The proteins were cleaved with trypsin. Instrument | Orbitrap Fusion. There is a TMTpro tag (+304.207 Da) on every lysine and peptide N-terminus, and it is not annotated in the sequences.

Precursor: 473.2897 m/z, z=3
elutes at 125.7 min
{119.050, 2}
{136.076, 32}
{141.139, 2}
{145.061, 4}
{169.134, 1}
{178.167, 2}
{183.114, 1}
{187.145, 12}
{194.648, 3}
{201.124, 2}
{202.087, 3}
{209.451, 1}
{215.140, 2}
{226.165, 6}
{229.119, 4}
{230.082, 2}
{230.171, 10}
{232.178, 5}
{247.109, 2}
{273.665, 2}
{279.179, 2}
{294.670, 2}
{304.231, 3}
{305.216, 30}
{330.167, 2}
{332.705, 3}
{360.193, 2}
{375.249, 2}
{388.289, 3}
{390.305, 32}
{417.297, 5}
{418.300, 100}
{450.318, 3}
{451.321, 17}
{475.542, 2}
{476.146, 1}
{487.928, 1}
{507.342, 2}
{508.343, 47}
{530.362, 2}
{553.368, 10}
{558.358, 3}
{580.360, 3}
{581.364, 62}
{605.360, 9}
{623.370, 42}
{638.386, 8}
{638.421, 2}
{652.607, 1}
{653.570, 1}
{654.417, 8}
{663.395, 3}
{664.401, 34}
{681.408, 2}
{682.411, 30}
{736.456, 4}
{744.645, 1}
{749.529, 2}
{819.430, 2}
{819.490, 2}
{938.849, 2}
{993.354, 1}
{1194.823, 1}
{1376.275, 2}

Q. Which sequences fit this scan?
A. LYTLDGK [99%]

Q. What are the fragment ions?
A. 136.076 immonium Y | 187.145 int(TL-CO) | 201.124 int(LD-CO) | 215.140 int(TL) | 226.165 y1++ | 229.119 int(LD) | 305.216 tag ion | 330.167 int(TLD) | 390.305 a1 | 418.300 b1 | 451.321 y1 | 508.343 y2 | 553.368 a2 | 581.364 b2 | 605.360 y3-H2O | 623.370 y3 | 654.417 a3 | 664.401 b3-H2O | 682.411 b3 | 736.456 y4 | 819.490 y5-H2O

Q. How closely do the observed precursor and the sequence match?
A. The calculated m/z is 473.2897, so the error is -0.1 ppm.

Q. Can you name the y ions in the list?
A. y1, y2, y3 and y4.

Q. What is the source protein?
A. Serine/threonine-protein kinase DCLK1 (Dclk1, Q9JLM8), residues 234 to 240 (other genes whose proteins hold it: 1).

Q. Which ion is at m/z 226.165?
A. m/z 226.165 corresponds to y1++, i.e. the last residue (K), charge 2+.